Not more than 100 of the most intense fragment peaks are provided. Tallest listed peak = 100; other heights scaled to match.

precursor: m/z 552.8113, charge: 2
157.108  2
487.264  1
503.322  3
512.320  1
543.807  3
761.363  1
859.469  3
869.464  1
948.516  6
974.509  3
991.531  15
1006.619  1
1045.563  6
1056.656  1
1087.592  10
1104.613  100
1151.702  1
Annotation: 948.52 y8; 487.26 b8++; 869.46 b7-NH3; 543.81 p-H2O++; 1104.61 p
Putative peptide: RPFLSRESL - 90%
Modifications: none | Intensity explained: 70% | Observed mass: 1103.608 Da

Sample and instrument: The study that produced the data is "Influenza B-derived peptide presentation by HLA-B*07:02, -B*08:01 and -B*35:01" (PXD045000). Derived from Homo sapiens. The sample: strain: C1R.B*07:02; material: B-lymphoblastoid cells; genotype: transfected with HLA-B*07:02; treatment: uninfected; extract: HLA class I peptides immunopurified with W6/32 antibody; fraction: pool 7. Take into account that no protease digestion was applied to these peptides. Tandem mass spectra were obtained on Q Exactive.